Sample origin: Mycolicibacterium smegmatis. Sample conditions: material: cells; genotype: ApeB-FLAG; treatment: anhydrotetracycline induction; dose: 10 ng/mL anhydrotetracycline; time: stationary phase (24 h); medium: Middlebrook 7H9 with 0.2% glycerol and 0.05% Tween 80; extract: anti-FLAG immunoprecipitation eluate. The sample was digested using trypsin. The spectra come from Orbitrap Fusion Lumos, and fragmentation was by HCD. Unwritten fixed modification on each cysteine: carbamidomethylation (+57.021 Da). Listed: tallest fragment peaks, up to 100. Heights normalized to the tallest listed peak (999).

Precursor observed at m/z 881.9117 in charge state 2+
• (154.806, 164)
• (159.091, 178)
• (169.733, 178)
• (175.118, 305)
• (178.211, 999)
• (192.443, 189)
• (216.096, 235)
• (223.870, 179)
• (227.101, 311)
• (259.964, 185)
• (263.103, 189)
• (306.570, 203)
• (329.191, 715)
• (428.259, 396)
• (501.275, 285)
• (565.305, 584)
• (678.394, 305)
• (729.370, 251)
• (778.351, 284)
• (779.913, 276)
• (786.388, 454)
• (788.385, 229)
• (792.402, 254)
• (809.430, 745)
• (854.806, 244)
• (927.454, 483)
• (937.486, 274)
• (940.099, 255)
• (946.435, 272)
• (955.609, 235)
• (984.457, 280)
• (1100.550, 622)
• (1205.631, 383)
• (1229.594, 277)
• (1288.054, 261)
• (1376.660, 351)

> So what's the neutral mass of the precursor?
Multiplying (m/z − 1.00728) by 2 gives a neutral mass of 1761.809 Da.

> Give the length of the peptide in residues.
The peptide is 14 residues long.

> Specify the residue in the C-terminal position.
R = arginine.

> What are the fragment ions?
y1 +R 175.118, y4 +YNI 565.305, y5 +L 678.394, y6 +M 809.430, y7 +Q 937.486, y8 +Y 1100.550, y9 +E 1229.594, y10 +F 1376.660, y6-NH3 792.402

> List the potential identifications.
* GVDDFEYQMLYNIR, probability 99%